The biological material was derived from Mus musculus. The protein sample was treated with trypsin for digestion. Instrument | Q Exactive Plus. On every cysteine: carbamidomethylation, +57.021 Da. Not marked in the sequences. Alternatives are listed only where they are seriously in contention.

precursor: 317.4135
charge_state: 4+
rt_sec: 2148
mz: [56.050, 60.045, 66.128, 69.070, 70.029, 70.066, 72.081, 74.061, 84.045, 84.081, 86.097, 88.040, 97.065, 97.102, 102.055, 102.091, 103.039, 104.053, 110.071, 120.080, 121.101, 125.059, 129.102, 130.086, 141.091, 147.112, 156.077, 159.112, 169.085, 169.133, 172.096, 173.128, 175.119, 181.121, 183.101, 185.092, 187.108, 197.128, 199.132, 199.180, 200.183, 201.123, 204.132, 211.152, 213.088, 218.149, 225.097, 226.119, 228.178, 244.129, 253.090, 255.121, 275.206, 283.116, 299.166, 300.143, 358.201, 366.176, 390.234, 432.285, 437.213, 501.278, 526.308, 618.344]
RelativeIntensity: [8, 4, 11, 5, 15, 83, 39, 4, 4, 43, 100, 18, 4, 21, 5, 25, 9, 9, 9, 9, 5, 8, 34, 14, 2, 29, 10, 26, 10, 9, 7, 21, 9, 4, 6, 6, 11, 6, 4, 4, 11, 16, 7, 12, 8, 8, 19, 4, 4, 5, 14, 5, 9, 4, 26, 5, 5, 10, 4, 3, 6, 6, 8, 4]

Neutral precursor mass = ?
That works out to 1265.625 Da: (m/z − 1.00728) × 4.

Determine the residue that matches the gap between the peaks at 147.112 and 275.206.
Peak-to-peak difference 128.094; matches lysine (K), residue mass 128.095.

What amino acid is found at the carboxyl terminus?
It is lysine (K).

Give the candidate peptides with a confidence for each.
N(deam)HIADPDIDKK
Estimated confidence: very high, 98%

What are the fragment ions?
y1 = 147.112, y1^2 = 74.061, y2 = 275.206, y3 = 390.234, y5 = 618.344, y6^2 = 358.201, y8^4 = 226.119, b2 = 253.090, b3 = 366.176, b4 = 437.213, y1-H2O = 129.102, y1-NH3 = 130.086, y3-NH3^2 = 187.108, a1 = 88.040, a2 = 225.097, immonium P = 70.066, immonium K-NH3 = 84.081, immonium L/I = 86.097, immonium H = 110.071